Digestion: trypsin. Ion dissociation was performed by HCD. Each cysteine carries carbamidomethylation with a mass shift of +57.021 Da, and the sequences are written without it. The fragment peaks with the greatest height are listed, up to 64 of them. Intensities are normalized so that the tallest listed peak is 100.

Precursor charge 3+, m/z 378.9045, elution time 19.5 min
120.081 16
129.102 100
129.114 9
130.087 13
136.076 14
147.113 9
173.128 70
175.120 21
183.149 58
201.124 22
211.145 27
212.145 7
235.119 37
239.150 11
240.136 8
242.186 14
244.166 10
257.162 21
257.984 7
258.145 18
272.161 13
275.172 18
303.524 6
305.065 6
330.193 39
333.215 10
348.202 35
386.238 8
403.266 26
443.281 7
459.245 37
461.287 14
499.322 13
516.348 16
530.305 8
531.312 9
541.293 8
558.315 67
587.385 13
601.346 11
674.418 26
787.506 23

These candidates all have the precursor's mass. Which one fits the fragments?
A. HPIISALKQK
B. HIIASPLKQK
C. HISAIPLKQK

HPIISALKQK (A).

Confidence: high
Peak identities:
y1-H2O: 129.102
y1-NH3: 130.087
y1: 147.113
b2: 235.119
y2-H2O: 257.162
y2-NH3: 258.145
internal ISA: 272.161
y2: 275.172
b3-H2O: 330.193
y9³⁺: 333.215
b3: 348.202
y3-NH3: 386.238
y3: 403.266
b4-H2O: 443.281
b4: 461.287
y9²⁺: 499.322
y4: 516.348
b5-H2O: 530.305
y5: 587.385
b6-H2O: 601.346
y6: 674.418
y7: 787.506